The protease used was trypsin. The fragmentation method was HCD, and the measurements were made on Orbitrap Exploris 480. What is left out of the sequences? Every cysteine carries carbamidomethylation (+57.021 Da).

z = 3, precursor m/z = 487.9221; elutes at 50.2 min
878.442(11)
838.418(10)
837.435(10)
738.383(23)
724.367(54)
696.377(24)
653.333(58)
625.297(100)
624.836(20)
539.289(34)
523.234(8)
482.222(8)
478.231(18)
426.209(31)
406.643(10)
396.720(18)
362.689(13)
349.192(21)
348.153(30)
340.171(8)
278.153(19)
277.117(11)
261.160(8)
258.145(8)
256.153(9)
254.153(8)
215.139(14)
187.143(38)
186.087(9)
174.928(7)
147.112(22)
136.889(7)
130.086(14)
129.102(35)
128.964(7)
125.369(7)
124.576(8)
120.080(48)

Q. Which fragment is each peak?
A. 147.112 y1 +K; 278.153 y2 +M; 349.192 y3 +A; 478.231 y4 +E; 625.297 y5 +F; 738.383 y6 +I; 426.209 b4; 539.289 b5 +L; 653.333 b6 +N; 724.367 b7 +A; 362.689 b7²⁺; 129.102 y1-H2O; 130.086 y1-NH3; 696.377 a7; 186.087 int(NA); 261.160 int(IF); 277.117 int(FE); 348.153 int(FEA); 120.080 imm F

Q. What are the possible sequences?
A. RPN[+0.9840]GLNAIFEAMK (very likely, 95%)

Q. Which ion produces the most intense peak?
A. m/z 625.297 is labelled y5, which refers to the last 5 residues (FEAMK), charge 1+.

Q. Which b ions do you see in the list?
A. b4, b5, b6 and b7.

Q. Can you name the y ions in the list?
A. y1, y2, y3, y4, y5 and y6.

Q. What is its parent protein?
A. glutamine synthetase (gln-5, Q9XVU2), residues 269 to 281.